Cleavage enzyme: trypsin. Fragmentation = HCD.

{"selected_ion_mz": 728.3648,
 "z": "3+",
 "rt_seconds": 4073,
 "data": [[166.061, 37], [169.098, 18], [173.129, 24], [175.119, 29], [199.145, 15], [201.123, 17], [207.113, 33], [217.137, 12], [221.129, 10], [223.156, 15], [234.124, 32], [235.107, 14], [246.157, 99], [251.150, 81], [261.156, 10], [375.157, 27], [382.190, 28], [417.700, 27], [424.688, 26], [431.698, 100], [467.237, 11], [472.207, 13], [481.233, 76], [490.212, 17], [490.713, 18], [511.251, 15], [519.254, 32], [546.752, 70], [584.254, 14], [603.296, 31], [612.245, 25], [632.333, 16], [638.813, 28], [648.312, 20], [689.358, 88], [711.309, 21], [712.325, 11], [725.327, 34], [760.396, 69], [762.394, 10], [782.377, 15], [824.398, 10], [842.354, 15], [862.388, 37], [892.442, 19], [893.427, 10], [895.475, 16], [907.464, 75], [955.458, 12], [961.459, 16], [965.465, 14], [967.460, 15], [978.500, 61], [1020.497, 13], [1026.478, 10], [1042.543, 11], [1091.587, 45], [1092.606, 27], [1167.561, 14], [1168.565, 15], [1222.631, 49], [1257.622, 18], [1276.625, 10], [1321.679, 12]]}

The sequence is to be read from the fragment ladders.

Neutral mass 2182.073 Da (precursor m/z 728.3648, 3+).

We read the y series from the C-terminus, starting from water plus a proton (19.018):
y1 175.119: +156.101 = R
y2 246.157: +71.038 = A
y? 519.254: +273.097 = possibly C(+57.02) + L/I, or S + W (order not shown)
y? 632.333: +113.079 = L/I
y? 689.358: +57.025 = G
y? 760.396: +71.038 = A
y? 907.464: +147.068 = F
y? 978.500: +71.036 = A
y? 1091.587: +113.087 = L/I
y? 1222.631: +131.044 = M
From: last y ion; to: whole peptide (MH+); difference: 960.45 = an open gap

b series, reading in from the N-terminus, initial value a proton (1.007):
b2 251.150: +250.143 = possibly H + L/I (order not shown)
b3 382.190: +131.040 = M
b? 725.327: +343.137 = an open gap
b? 862.388: +137.061 = H
b? 961.459: +99.071 = V
b? 1276.625: +315.166 = an open gap

Combined: [250.143 Da]M[343.137 Da]HVMLAFAGL[273.097 Da]AR. These steps give only the mass of each gap. L stands for leucine or isoleucine, which have the same mass.

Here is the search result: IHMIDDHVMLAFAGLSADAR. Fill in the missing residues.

IH accounts for the 250.143 gap (calc. 250.143).
IDD accounts for the 343.137 gap (calc. 343.138).
SAD accounts for the 273.097 gap (calc. 273.096).
Peptide mass: 2182.066 Da (calculated).

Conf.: 0.99
Identified fragments: 173.129: LS-CO internal, 175.119: y1+, 201.123: LS internal, 223.156: a2+, 246.157: y2+, 251.150: b2+, 382.190: b3+, 431.698: b7++, 481.233: b8++, 519.254: y5+, 546.752: b9++, 603.296: b10++, 632.333: y6+, 638.813: b11++, 689.358: y7+, 725.327: b6+, 760.396: y8+, 862.388: b7+, 892.442: y17-H2O++, 907.464: y9+, 961.459: b8+, 978.500: y10+, 1091.587: y11+, 1222.631: y12+, 1276.625: b11+